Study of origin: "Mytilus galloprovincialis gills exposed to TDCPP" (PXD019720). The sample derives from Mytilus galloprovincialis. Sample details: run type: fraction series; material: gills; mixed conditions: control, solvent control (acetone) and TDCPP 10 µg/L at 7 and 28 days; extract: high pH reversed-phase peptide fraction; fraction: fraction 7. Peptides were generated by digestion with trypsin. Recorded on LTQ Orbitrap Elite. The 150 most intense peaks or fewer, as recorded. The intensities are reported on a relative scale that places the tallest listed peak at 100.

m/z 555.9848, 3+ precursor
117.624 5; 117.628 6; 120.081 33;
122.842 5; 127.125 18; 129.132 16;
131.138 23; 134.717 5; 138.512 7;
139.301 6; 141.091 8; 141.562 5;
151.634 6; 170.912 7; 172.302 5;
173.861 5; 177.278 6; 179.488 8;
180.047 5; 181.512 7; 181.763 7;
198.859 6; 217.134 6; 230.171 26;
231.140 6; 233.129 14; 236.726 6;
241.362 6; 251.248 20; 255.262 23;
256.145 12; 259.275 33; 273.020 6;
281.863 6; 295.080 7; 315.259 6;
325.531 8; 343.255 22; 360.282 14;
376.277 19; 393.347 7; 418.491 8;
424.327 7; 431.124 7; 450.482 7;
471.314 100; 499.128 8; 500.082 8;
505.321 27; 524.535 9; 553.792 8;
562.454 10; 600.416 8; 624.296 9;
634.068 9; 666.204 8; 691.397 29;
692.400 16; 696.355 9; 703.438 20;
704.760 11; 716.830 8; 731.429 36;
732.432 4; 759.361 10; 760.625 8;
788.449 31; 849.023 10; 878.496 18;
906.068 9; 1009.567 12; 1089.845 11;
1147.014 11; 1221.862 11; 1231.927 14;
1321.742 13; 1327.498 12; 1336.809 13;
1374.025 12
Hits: {"[TMT6plex]-LQPYFPWEK[TMT6plex]": "99%"}
Monoisotopic mass: 1664.9332 Da
Precursor mass error: -0.4 ppm
Bonds covered: 7 of 8
Protein match: Speckle targeted PIP5K1A-regulated poly(A) polymerase (MGAL_10B014408, A0A8B6EVB3)
Location: 135-143
Organism: Mytilus galloprovincialis
Precursor neutral mass: 1664.933 Da
Residues whose order the peaks leave open: P3-Y4
Peaks accounted for: 376.28 = y1 +K[TMT6plex], 505.32 = y2 +E, 691.40 = y3 +W, 788.45 = y4 +P, 343.26 = b1 +[TMT6plex]-L, 471.31 = b2 +Q, 731.43 = b4 +PY, 878.50 = b5 +F, 315.26 = a1, 703.44 = a4, 120.08 = imm(F), 230.17 = cleaved tag, 127.13 = reporter ion, 129.13 = reporter ion, 131.14 = reporter ion, 692.40 = y3 13C, 732.43 = b4 13C